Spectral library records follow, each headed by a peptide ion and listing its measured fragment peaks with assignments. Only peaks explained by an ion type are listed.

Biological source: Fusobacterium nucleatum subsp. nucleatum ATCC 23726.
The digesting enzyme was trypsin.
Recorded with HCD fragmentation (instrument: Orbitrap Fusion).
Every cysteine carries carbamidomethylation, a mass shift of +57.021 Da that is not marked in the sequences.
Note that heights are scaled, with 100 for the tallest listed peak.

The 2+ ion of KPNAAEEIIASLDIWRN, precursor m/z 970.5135
226.155; 14 b2 | 254.150; 14 int. IAS-H2O | 272.161; 40 int. IAS | 283.141; 27 int. PNA | 298.213; 19 int. IIA | 322.188; 13 b3-H2O | 342.203; 27 int. LDI | 354.177; 16 int. PNAA | 385.245; 100 int. IIAS | 427.256; 17 int. EIIA |
483.220; 11 int. PNAAE | 571.299; 10 y4-NH3 | 588.327; 47 y4 | 611.316; 12 b6 | 612.264; 17 int. PNAAEE | 703.355; 9 y5 | 740.359; 15 b7 | 853.445; 14 b8 | 903.471; 23 y7 | 962.009; 16 precursor-NH3²⁺ |
974.510; 42 y8 | 1087.593; 42 y9 | 1200.679; 24 y10 | 1329.721; 24 y11 | 1458.763; 28 y12 | 1529.799; 20 y13 | 1530.803; 22 y13+i | 1600.846; 12 y14 | 1601.844; 15 y14+i | 1697.856; 10 y15-NH3 |
1714.887; 15 y15 | 1811.926; 11 y16 | 1812.937; 15 y16+i
Match probability: 99%

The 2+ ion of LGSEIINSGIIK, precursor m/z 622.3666
129.102; 62 y1-H2O | 130.086; 31 y1-NH3 | 143.118; 22 a2 | 147.113; 71 y1 | 171.113; 59 b2 | 240.135; 23 b3-H2O | 256.093; 31 int. GSE-H2O | 258.145; 34 b3 | 259.104; 19 int. NSG | 260.197; 53 y2 |
274.104; 28 int. GSE | 312.156; 12 int. SEI-H2O | 330.166; 13 int. SEI | 359.194; 15 a4 | 369.178; 35 b4-H2O | 372.189; 46 int. INSG | 373.282; 14 y3 | 387.188; 51 b4 | 430.303; 30 y4 | 482.262; 14 b5-H2O |
517.336; 28 y5 | 614.352; 12 y6-NH3 | 631.379; 69 y6 | 744.462; 100 y7 | 857.544; 50 y8 | 986.589; 16 y9 | 1073.622; 12 y10 | 1130.644; 37 y11
Match probability: 99%

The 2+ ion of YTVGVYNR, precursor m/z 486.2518
112.087; 3 imm(R-NH3) | 136.076; 100 imm(Y) | 158.093; 4 y1-NH3 | 175.119; 24 y1 | 237.124; 35 a2 | 240.135; 16 int. TVG-H2O | 247.108; 28 b2-H2O | 256.166; 4 int. VGV | 258.145; 11 int. TVG | 265.119; 14 b2 |
272.136; 14 y2-NH3 | 289.162; 3 y2 | 320.161; 3 int. GVY | 346.177; 3 b3-H2O | 357.214; 4 int. TVGV | 435.200; 11 y3-NH3 | 452.227; 17 y3 | 551.295; 10 y4 | 591.290; 4 y5-NH3 | 608.317; 78 y5 |
690.360; 4 y6-NH3 | 707.386; 62 y6 | 808.434; 22 y7
Match probability: 99%